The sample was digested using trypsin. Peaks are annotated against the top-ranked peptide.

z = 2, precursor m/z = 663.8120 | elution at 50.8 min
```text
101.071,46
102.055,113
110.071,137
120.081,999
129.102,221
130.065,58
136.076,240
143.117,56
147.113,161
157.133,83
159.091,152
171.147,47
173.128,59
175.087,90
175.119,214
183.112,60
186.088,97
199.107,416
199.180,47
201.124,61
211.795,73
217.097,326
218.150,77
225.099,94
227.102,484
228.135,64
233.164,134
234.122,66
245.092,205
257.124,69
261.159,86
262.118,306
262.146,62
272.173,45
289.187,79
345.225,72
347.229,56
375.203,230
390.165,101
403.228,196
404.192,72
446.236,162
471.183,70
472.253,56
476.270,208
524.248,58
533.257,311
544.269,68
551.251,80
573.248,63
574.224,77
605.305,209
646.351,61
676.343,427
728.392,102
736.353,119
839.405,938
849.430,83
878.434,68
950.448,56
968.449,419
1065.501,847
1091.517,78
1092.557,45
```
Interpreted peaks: 175.119 [y1] | 345.225 [y3] | 605.305 [y5] | 676.343 [y6] | 839.405 [y7] | 968.449 [y8] | 1065.501 [y9] | 533.257 [y9++] | 262.118 [b2] | 950.448 [y8-H2O] | 524.248 [y9-H2O++] | 245.092 [b2-NH3] | 471.183 [b4-NH3] | 234.122 [a2] | 199.107 [internal-PE-CO] | 227.102 [internal-PE] | 390.165 [internal-PEY] | 102.055 [Imm-E] | 120.081 [Imm-F] | 136.076 [Imm-Y]
Likeliest peptide: FNPEYAEMGLR
Reliability: 0.99
Other candidates: none found
Calculated monoisotopic mass: 1325.6074 Da
Mass error: +1.5 ppm
Intensity explained: 60%